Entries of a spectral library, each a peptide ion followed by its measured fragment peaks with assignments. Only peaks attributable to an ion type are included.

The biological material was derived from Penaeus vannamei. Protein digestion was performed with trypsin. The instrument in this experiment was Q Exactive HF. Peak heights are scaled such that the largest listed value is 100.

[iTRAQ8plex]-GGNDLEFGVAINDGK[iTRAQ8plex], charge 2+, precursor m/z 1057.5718
157.098 8 internal GV
362.232 30 b1
419.253 12 b2
451.315 32 y1
508.338 100 y2
533.299 18 b3
623.368 15 y3
631.301 5 b4-NH3
648.324 89 b4
725.405 5 y11-NH3²⁺
733.420 5 a5
737.406 25 y4
761.412 29 b5
850.498 12 y5
862.457 7 a6
890.453 61 b6
921.531 28 y6
1020.603 5 y7
1037.523 27 b7
1048.569 15 p-H2O²⁺
1049.057 19 p-NH3²⁺
1077.626 19 y8
1094.541 34 b8
1165.609 13 a9
1175.598 5 b9-H2O
1193.615 34 b9
1224.689 15 y9
1264.648 27 b10
1353.740 7 y10
1377.736 15 b11
1466.810 8 y11
1606.803 15 b13
Certainty: 99%

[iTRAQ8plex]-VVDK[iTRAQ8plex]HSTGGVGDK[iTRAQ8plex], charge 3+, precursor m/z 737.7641
110.072 53 imm. H
305.209 60 whole tag
376.283 16 a1
404.279 100 b1
451.316 91 y1
503.345 19 b2
525.840 18 b4²⁺
566.340 10 y2
581.307 9 y9²⁺
594.372 29 b5²⁺
618.375 78 b3
623.366 38 y3
637.886 15 b6²⁺
716.918 8 b8²⁺
731.758 10 p-H2O³⁺
732.093 17 p-NH3³⁺
745.428 12 b9²⁺
779.451 9 y5
794.966 11 b10²⁺
797.459 32 y10²⁺
836.476 22 y6
854.971 12 y11²⁺
880.993 27 b12²⁺
904.501 17 y12²⁺
937.525 17 y7
1024.549 25 y8
1161.612 13 y9
Certainty: 99%

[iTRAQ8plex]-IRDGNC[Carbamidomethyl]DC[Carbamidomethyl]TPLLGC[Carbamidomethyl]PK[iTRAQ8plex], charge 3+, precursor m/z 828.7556
133.043 12 imm. C(cam)
274.688 11 y2²⁺
324.226 7 internal PLL
345.213 9 b3²⁺
418.294 16 b1
451.316 26 y1
544.824 7 y7²⁺
548.368 100 y2
568.276 48 b7²⁺
648.291 36 b8²⁺
689.425 12 b3
689.810 25 b9-H2O²⁺
698.815 40 b9²⁺
708.393 9 y3
765.420 52 y4
803.884 28 b11²⁺
804.386 30 y11-NH3²⁺
860.428 8 b12²⁺
878.507 21 y5
991.601 6 y6
1088.646 18 y7
1135.547 17 b7
1368.624 11 a9
1378.609 10 b9-H2O
1396.622 9 b9
Certainty: 99%